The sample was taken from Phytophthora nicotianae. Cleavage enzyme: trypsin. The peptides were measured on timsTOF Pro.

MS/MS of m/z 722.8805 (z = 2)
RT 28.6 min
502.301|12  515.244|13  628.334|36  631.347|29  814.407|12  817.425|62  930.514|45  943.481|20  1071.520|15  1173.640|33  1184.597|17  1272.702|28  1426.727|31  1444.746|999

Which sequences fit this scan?
GDVDKLWEQLNK - 99%

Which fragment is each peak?
502.301  y4
631.347  y5
817.425  y6
930.514  y7
1173.640  y9
1272.702  y10
515.244  b5
628.334  b6
814.407  b7
1071.520  b9
1184.597  b10
1444.746  parent

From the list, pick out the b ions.
b5, b6, b7, b9 and b10.